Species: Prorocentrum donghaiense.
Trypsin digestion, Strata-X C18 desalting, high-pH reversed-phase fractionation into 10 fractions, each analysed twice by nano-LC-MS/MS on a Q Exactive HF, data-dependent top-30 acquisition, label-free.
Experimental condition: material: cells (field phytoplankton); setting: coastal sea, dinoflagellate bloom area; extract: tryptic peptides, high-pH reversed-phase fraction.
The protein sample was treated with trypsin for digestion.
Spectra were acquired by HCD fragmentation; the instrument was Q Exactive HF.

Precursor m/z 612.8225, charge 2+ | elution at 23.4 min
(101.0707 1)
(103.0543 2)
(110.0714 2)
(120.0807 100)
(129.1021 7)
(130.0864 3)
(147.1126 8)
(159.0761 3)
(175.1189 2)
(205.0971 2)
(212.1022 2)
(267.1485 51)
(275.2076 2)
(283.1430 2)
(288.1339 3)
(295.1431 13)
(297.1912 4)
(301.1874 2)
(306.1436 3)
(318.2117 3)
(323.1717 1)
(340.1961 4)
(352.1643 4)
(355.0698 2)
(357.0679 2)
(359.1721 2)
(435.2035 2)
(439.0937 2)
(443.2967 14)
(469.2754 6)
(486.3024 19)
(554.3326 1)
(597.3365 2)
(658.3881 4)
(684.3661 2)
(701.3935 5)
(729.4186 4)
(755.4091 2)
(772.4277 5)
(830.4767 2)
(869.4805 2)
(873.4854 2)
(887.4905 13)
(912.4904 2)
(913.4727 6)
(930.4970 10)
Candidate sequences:
  FFGTASQPAK(carb)K (probable, 90%)
Chemical formula: C56H85N15O16
Precursor error: +0.5 ppm
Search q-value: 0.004
Observed mass: 1223.630 Da
Fragment annotation: y1 = 147.1126, y2 = 318.2117, y4 = 486.3024, y6 = 701.3935, y7 = 772.4277, y9 = 930.4970, b2 = 295.1431, b3 = 352.1643, y1-H2O = 129.1021, y1-NH3 = 130.0864, y2-NH3 = 301.1874, y4-NH3 = 469.2754, y5-NH3 = 597.3365, y6-NH3 = 684.3661, y7-NH3 = 755.4091, y9-H2O = 912.4904, y9-NH3 = 913.4727, b4-H2O = 435.2035, a2 = 267.1485, GT internal = 159.0761, FG internal = 205.0971, FGT-H2O internal = 288.1339, FGT internal = 306.1436, PAK(carb) internal = 340.1961, imm(Q) = 101.0707, imm(F) = 120.0807